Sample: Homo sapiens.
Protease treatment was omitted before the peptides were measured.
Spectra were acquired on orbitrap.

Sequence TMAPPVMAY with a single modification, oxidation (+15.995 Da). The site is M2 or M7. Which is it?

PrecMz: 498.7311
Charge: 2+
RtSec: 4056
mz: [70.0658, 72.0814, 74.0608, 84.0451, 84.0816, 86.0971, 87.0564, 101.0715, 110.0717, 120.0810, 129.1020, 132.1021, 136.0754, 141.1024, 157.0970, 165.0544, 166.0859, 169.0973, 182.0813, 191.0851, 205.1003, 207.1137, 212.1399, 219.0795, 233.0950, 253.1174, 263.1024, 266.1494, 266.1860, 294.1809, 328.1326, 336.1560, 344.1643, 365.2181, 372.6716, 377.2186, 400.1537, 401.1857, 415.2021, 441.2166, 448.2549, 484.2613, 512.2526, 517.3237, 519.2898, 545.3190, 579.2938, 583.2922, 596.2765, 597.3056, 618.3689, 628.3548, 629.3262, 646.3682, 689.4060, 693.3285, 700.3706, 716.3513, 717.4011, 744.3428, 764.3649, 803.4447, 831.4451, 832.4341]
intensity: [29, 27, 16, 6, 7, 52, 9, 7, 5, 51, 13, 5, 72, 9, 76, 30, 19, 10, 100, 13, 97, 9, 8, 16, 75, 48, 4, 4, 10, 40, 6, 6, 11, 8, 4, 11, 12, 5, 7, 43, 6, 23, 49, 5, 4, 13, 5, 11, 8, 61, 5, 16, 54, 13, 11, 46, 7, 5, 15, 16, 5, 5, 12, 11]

M7 accounts for b2 at 233.0950, b6 at 597.3056 and y6 at 693.3285, which M2 cannot do. Assigned site M7: TMAPPVM(+15.99)AY.

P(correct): 0.99
Fragment assignments:
182.08,y1
205.10,a2
233.10,b2
136.08,immonium Y
597.31,b6
629.33,y6-64
512.25,internal-PPVM(+15.99)A
253.12,y2
693.33,y6
441.22,internal-PPVM(+15.99)
294.18,internal-PPV
70.07,immonium P
72.08,immonium V
219.08,internal-M(+15.99)A
74.06,a1
744.34,b7
191.09,internal-M(+15.99)A-28
400.15,y3
344.16,internal-PVM(+15.99)
169.10,internal-AP
141.10,internal-AP-28
596.28,y5
365.22,internal-APPV
700.37,y7-64
415.20,internal-PVM(+15.99)A
336.16,y3-64
401.19,b4
716.35,a7
764.36,y7
579.29,b6-18
266.15,internal-APP
Probably co-isolated: RFIGATANF (2+), giving y1 166.09, b5 545.32, b6 646.37, b7 717.40, b8 831.45